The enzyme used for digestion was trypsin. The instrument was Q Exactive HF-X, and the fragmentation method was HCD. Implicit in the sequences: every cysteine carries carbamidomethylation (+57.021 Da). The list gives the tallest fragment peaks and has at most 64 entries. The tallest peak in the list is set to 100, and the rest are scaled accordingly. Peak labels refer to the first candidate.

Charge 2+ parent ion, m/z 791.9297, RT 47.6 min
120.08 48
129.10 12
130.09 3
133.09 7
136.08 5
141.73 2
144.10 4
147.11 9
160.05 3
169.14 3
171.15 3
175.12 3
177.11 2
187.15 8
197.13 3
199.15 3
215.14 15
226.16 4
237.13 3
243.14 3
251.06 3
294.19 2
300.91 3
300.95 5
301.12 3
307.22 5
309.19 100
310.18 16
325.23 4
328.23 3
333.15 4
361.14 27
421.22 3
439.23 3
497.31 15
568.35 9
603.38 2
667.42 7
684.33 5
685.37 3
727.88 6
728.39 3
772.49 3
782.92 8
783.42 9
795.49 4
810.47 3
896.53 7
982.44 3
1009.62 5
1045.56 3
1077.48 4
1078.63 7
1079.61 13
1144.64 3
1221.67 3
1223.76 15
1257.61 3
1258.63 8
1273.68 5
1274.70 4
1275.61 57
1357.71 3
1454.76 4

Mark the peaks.
ion	m/z
y1	147.11
y2	310.18
y3	439.23
y5	685.37
y11	1258.63
y12	1357.71
y13	1454.76
y13^2+	727.88
b2	226.16
b3	325.23
b10	1045.56
b11	1144.64
b12	1273.68
y1-H2O	129.10
y1-NH3	130.09
y3-H2O	421.22
b3-H2O	307.22
precursor-H2O^2+	782.92
precursor-NH3^2+	783.42
immonium F	120.08
immonium Y	136.08

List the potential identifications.
- KPVGSGPFQFVEYK	secure

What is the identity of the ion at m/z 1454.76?
The identity of the m/z 1454.76 peak is y13: the last 13 residues (PVGSGPFQFVEYK), charge 1+.

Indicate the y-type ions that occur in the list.
y1, y2, y3, y5, y11, y12 and y13.